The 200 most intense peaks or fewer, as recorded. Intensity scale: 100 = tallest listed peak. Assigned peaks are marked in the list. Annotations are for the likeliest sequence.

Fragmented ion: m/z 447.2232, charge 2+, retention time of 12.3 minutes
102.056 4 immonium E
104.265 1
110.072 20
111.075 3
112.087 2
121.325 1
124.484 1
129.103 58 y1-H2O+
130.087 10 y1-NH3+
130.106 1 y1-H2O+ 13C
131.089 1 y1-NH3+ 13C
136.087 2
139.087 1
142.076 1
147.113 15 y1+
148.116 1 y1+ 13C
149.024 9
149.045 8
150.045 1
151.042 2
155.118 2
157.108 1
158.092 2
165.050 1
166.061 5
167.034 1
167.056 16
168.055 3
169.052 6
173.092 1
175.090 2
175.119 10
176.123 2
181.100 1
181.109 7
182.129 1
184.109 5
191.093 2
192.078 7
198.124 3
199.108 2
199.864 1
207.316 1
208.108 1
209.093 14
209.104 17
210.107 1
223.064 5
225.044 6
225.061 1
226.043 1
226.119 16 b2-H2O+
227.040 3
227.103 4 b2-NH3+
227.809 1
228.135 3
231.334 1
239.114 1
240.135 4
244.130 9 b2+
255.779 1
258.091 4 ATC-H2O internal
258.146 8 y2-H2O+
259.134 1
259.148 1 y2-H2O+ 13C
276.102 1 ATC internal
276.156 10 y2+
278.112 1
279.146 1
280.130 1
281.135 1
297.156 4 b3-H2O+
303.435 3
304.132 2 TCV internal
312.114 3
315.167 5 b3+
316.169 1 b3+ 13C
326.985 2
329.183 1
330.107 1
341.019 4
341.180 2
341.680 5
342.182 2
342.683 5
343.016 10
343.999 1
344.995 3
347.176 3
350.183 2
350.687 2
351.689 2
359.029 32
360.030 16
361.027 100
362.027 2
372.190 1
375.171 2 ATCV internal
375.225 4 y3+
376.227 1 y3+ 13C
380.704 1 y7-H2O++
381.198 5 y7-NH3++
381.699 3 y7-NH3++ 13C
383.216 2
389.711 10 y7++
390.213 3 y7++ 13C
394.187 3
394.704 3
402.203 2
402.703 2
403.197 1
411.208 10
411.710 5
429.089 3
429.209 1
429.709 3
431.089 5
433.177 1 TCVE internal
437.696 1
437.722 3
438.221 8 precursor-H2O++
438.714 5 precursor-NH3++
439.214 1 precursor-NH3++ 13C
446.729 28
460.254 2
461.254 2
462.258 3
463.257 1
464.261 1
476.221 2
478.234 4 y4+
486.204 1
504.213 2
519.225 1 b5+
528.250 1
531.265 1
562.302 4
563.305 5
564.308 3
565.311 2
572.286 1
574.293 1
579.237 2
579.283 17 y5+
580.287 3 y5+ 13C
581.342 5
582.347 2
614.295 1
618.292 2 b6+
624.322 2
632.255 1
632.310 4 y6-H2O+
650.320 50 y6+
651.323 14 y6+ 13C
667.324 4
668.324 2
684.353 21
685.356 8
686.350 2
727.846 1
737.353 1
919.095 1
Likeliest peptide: DKATCVEK
Estimated probability: 0.99
Monoisotopic mass: 892.4324 Da | Precursor error: -0.6 ppm | Matched intensity: 34% | From protein: Serotransferrin (TF, Q29443) | Protein positions: 618-625 | Taxon: Bos taurus | Measured neutral mass: 892.432 Da | Stretches of unproven order: none

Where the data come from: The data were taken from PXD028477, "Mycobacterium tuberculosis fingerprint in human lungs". The study covers Homo sapiens and Mycobacterium tuberculosis H37Rv. Sample details: material: exhaled breath condensate; extract: total protein, trypsin digest. Cleaved with trypsin. Source instrument: Q Exactive HF-X.